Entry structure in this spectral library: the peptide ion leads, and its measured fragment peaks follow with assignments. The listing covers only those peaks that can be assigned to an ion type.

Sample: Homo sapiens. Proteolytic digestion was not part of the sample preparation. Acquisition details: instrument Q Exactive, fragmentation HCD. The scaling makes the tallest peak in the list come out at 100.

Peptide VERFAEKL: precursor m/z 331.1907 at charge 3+
72.0815 100 imm(V)
84.0450 4 imm(E-H2O)
84.0814 18 imm(K-NH3)
86.0970 48 imm(L/I)
102.0553 6 imm(E)
120.0809 6 imm(F)
132.1019 13 y1
201.1236 5 a2
260.1966 8 y2
382.2265 7 y6^2+
437.7432 9 y7-H2O^2+
438.2388 11 y7-NH3^2+
446.7479 44 y7^2+
504.2556 9 int(ERFA)
Chance of being right: 98%

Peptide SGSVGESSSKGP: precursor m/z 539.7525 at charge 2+
84.0450 16 imm(E-H2O)
84.0815 16 imm(K-NH3)
102.0553 14 imm(E)
116.0709 24 y1
145.0607 17 b2
173.0923 43 y2
214.0825 27 b3-H2O
232.0930 43 b3
285.1558 25 int(SSK-H2O)
303.1666 18 int(SSK)
313.1504 33 b4-H2O
562.2841 35 y6
691.3240 17 y7
748.3463 100 y8
847.4108 15 y9
Chance of being right: 99%

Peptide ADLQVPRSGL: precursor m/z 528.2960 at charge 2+
84.0456 5 imm(Q-NH3)
86.0970 100 imm(L/I)
101.0714 10 imm(Q)
132.1019 11 y1
159.0763 8 a2
187.0713 15 b2
189.1234 4 y2
197.1285 4 int(VP)
201.1236 6 int(DL-CO)
229.1181 6 int(DL)
242.1499 39 int(LQ)
272.1612 5 a3
300.1549 17 b3
341.2201 4 int(LQV)
357.1771 6 int(DLQ)
369.7164 9 y7-H2O^2+
410.2028 7 b4-H2O
428.2137 19 b4
432.2558 4 y4
628.3774 82 y6
739.4100 13 y7-NH3
756.4350 46 y7
869.5205 10 y8
Chance of being right: 99%

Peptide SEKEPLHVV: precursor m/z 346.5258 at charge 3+
72.0815 50 imm(V)
84.0450 16 imm(E-H2O)
84.0814 26 imm(K-NH3)
86.0970 100 imm(L/I)
102.0554 12 imm(E)
110.0716 21 imm(H)
118.0866 7 y1
189.0872 8 a2
217.0818 5 b2
348.2031 4 int(PLH)
354.2132 4 y3
564.3524 5 y5
Chance of being right: 98%